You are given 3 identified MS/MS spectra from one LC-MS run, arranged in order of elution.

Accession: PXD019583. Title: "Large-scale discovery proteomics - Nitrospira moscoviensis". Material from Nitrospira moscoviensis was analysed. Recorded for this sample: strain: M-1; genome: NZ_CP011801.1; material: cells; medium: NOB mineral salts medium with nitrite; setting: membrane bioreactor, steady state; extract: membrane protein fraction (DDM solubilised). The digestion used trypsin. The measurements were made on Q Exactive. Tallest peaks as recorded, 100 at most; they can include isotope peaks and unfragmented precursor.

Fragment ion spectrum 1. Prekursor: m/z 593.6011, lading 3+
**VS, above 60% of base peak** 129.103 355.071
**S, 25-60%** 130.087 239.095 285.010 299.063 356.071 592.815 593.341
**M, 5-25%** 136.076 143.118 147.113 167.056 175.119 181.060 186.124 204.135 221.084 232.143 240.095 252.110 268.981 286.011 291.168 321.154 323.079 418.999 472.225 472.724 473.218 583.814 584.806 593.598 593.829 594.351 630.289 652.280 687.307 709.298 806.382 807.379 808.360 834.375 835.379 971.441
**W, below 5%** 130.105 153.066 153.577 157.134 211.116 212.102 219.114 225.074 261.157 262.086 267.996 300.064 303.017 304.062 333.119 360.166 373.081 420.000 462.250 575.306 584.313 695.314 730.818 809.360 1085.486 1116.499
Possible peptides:
* GATERDGFHNW(diox)NASGK: good
Chemical formula: C74H107N25O27; Precursor mass error: +2.6 ppm; Explained intensity: 34%; Protein: Putative Vitamin B12 transporter BtuB (NITMOv2_1830, A0A0K2GBC1); Location: 222-237; Protein's organism: Nitrospira moscoviensis; Order not fixed by the main ion series: G1-D6
What each peak is:
m/z 147.113: y1
m/z 204.135: y2
m/z 291.168: y3
m/z 808.360: y7
m/z 473.218: y8++
m/z 630.289: b6
m/z 687.307: b7
m/z 834.375: b8
m/z 971.441: b9
m/z 1085.486: b10
m/z 652.280: b11++
m/z 709.298: b12++
m/z 129.103: y1-H2O
m/z 130.087: y1-NH3
m/z 186.124: y2-H2O
m/z 212.102: b3-H2O
m/z 806.382: a8
m/z 130.105: y1-H2O 13C
m/z 807.379: a8 13C
m/z 809.360: y7 13C
m/z 835.379: b8 13C

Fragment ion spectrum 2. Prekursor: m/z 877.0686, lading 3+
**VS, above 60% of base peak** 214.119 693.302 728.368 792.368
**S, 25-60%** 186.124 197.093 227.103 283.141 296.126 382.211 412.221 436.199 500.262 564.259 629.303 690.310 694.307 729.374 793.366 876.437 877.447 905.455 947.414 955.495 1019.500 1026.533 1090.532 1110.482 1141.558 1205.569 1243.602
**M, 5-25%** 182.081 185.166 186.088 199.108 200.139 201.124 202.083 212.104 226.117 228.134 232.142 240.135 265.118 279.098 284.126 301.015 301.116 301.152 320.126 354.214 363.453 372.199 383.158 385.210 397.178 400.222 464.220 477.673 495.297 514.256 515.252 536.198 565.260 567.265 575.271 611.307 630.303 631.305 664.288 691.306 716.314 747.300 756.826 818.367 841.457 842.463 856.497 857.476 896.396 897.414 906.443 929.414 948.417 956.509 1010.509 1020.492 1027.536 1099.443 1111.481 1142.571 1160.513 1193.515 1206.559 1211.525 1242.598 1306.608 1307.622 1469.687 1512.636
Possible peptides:
* VNPEGKYDQEYTN(deam)ANIVEQGM(ox)GR: firm
Chemical formula: C110H169N31O42S; Precursor mass error: +2.9 ppm; Explained intensity: 56%; Protein: Putative monohem cytochrome c (NITMOv2_3641, A0A0K2GGE8); Location: 200-222; Protein's organism: Nitrospira moscoviensis; Order not fixed by the main ion series: V1-N2, P3-E10, G20-M21, G22-R23
What each peak is:
m/z 232.142: y2
m/z 436.199: y4
m/z 564.259: y5
m/z 693.302: y6
m/z 792.368: y7
m/z 905.455: y8
m/z 1019.500: y9
m/z 1090.532: y10
m/z 1205.569: y11
m/z 1306.608: y12
m/z 1469.687: y13
m/z 214.119: b2
m/z 1160.513: b10
m/z 372.199: y4-CH4SO
m/z 500.262: y5-CH4SO
m/z 629.303: y6-CH4SO
m/z 728.368: y7-CH4SO
m/z 841.457: y8-CH4SO
m/z 955.495: y9-CH4SO
m/z 1026.533: y10-CH4SO
m/z 1141.558: y11-CH4SO
m/z 197.093: b2-NH3
m/z 186.124: a2
m/z 284.126: internal-PEG
m/z 301.116: internal-N(deam)AN
m/z 412.221: internal-PEGK
m/z 464.220: internal-GKYD
m/z 536.198: internal-YDQE
m/z 690.310: internal-PEGKYD
m/z 565.260: y5 13C
m/z 630.303: y6-CH4SO 13C
m/z 631.305: y6-CH4SO 13C2
m/z 694.307: y6 13C
m/z 729.374: y7-CH4SO 13C
m/z 793.366: y7 13C
m/z 842.463: y8-CH4SO 13C
m/z 1027.536: y10-CH4SO 13C
m/z 1307.622: y12 13C

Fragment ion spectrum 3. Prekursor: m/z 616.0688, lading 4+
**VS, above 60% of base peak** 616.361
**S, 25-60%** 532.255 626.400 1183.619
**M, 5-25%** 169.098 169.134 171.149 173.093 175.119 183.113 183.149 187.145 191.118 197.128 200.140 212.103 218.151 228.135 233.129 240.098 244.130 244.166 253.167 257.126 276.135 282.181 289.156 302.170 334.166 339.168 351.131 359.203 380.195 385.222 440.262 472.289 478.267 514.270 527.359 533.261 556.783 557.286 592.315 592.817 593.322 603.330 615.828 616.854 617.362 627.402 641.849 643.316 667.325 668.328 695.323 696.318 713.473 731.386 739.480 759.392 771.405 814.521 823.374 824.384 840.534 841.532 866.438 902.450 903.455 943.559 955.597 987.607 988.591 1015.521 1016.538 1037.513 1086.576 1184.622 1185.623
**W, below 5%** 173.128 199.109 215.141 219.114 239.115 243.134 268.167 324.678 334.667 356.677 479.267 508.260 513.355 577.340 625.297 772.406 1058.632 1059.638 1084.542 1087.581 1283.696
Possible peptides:
* LRDM(ox)YQQQVVPALMKEFGYK with an M+1 precursor: firm
Chemical formula: C111H174N28O31S2; Explained intensity: 31%; Protein: Large ribosomal subunit protein uL5 (rplE, A0A0K2G9J7); Location: 40-59; Protein's organism: Nitrospira moscoviensis; Order not fixed by the main ion series: L1-D3, Q7-V9, F17-K20
What each peak is:
m/z 514.270: y4
m/z 643.316: y5
m/z 771.405: y6
m/z 902.450: y7
m/z 1015.521: y8
m/z 508.260: y8++
m/z 1086.576: y9
m/z 1183.619: y10
m/z 592.315: y10++
m/z 641.849: y11++
m/z 385.222: b3
m/z 532.255: b4
m/z 695.323: b5
m/z 823.374: b6
m/z 625.297: y5-H2O
m/z 253.167: b2-NH3
m/z 667.325: a5
m/z 268.167: internal-VPA
m/z 282.181: internal-PAL
m/z 533.261: b4 13C
m/z 592.817: y10++ 13C
m/z 593.322: y10++ 13C2
m/z 668.328: a5 13C
m/z 772.406: y6 13C
m/z 824.384: b6 13C
m/z 903.455: y7 13C
m/z 1087.581: y9 13C
m/z 1184.622: y10 13C
m/z 1185.623: y10 13C2